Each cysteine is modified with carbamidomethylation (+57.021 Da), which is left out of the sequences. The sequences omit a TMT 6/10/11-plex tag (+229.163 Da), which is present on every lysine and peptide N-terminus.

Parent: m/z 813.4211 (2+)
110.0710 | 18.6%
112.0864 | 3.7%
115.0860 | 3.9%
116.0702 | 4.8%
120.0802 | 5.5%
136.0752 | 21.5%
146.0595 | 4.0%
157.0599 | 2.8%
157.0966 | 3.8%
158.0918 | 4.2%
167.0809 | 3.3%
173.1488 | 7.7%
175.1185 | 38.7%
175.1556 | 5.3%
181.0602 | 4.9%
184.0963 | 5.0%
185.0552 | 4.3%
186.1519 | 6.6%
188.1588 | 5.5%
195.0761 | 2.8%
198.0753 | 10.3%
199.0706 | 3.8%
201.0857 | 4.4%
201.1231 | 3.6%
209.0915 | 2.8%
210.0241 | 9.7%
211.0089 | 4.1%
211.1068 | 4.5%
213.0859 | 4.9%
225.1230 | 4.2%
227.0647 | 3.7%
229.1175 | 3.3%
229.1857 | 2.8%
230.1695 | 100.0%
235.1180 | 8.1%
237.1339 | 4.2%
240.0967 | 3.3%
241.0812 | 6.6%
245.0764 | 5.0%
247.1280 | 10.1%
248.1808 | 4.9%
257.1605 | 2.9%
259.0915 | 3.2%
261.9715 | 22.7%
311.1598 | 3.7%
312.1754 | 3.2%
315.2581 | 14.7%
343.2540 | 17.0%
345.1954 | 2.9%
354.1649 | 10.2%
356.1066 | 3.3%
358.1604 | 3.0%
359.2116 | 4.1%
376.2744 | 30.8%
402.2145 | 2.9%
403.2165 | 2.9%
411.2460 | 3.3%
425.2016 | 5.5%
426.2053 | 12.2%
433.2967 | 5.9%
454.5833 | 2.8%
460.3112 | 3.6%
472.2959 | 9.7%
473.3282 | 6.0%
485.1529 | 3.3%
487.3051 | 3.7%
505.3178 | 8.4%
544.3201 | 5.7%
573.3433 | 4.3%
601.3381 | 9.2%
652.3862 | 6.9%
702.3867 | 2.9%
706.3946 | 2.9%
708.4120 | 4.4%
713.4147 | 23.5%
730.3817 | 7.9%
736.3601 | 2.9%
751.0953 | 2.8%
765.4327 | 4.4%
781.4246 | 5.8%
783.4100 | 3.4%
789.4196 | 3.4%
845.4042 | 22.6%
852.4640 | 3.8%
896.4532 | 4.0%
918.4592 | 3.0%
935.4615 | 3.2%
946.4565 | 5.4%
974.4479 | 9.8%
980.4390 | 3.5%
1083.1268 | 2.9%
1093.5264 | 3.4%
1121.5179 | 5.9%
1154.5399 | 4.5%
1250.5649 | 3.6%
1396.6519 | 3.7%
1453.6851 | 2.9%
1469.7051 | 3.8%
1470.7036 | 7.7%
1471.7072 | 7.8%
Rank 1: LEEQ(+0.98)DEFEK (99%)
Mods: deamidation on Q4; Monoisotopic mass: 1624.8238 Da; Intensity explained: 38%; Protein match: Phosphatidylinositol-3-phosphatase SAC1 (SACM1L, Q9NTJ5); Position in protein: 424-432; Organism: Homo sapiens; Measured neutral mass: 1624.828 Da; Order not shown by the fragments: none
Peak annotations:
120.0802  Imm-F
230.1695  cleaved tag
315.2581  a1
343.2540  b1
376.2744  y1
472.2959  b2
487.3051  y2-H2O
505.3178  y2
573.3433  a3
601.3381  b3
652.3862  y3
702.3867  a4
730.3817  b4
781.4246  y4
845.4042  b5
896.4532  y5
946.4565  a6
974.4479  b6
1093.5264  a7
1121.5179  b7
1154.5399  y7
1250.5649  b8

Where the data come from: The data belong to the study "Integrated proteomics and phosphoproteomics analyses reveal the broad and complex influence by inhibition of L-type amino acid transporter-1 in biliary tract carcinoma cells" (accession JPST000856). The sample under study is from Homo sapiens. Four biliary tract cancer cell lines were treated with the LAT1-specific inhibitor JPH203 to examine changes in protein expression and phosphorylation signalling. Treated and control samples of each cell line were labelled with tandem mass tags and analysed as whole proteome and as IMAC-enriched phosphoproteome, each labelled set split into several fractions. Sample conditions: strain: HuCCT1; material: biliary tract cancer cells; extract: whole proteome. Digestion: trypsin. Mass spectrometer used: Q Exactive.